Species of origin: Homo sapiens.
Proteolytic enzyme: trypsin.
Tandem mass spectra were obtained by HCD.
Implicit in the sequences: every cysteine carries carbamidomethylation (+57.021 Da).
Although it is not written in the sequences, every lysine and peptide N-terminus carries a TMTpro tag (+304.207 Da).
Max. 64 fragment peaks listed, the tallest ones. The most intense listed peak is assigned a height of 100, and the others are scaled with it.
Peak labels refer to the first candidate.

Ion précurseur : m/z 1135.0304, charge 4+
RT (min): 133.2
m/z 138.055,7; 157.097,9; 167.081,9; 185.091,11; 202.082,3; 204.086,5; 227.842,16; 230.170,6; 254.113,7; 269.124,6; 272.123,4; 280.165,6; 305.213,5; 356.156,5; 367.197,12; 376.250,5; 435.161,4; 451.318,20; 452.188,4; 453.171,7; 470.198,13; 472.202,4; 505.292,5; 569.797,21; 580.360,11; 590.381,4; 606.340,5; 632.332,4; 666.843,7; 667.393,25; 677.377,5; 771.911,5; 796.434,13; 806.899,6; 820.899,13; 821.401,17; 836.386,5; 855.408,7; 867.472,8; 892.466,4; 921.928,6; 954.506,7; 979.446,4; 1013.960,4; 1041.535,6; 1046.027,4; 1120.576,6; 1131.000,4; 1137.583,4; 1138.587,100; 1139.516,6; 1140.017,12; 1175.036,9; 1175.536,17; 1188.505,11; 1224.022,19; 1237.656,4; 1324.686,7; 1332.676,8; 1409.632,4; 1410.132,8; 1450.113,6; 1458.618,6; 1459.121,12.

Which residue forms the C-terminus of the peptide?
Lysine (K)

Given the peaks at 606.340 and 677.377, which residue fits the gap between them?
It works out to 71.037, which fits alanine (A) (residue mass 71.037).

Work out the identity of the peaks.
451.32 -> y(1) +K | 580.36 -> y(2) +E | 667.39 -> y(3) +S | 796.43 -> y(4) +E | 867.47 -> y(5) +A | 954.51 -> y(6) +S | 1041.54 -> y(7) +S | 1138.59 -> y(8) +P | 569.80 -> y(8)^2 | 1237.66 -> y(9) +V | 1324.69 -> y(10) +S | 1046.03 -> y(18)^2 | 376.25 -> b(1) +A | 505.29 -> b(2) +E | 606.34 -> b(3) +T | 677.38 -> b(4) +A | 892.47 -> b(6) +SQ | 632.33 -> b(9)^2 +SQR | 820.90 -> b(12)^2 +S[+79.9663]PI | 921.93 -> b(14)^2 +SD | 1131.00 -> b(18)^2 | 1188.51 -> b(19)^2 +D | 1224.02 -> b(20)^2 +A | 1458.62 -> b(25)^2 | 1120.58 -> y(8)-H2O | 1332.68 -> b(10)-H3PO4 | 666.84 -> b(10)-H3PO4^2 | 771.91 -> b(12)-H3PO4^2 | 855.41 -> b(13)-H2O^2 | 1013.96 -> b(16)-NH3^2 | 1139.52 -> b(19)-H3PO4^2 | 1175.04 -> b(20)-H3PO4^2 | 1409.63 -> b(25)-H3PO4^2 | 1450.11 -> b(25)-NH3^2 | 157.10 -> int PS-CO | 167.08 -> int PS-H2O | 185.09 -> int PS | 202.08 -> int NS | 254.11 -> int PSS-H2O | 269.12 -> int PGN | 272.12 -> int PSS | 356.16 -> int PGNS | 470.20 -> int PGNSN | 472.20 -> int PSSAE | 305.21 -> cleaved tag | 821.40 -> b(12)^2 13C | 1140.02 -> b(19)-H3PO4^2 13C | 1175.54 -> b(20)-H3PO4^2 13C | 1410.13 -> b(25)-H3PO4^2 13C | 1459.12 -> b(25)^2 13C

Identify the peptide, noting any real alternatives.
AETASQSQRS[+79.9663]PISDNSGCDAPGNSNPSLSVPSSAESEK [0.95]

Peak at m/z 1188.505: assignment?
Ion: b(19)^2. m/z: 1188.505. Corresponds to the first 19 residues (AETASQSQRSPISDNSGCD), charge 2+.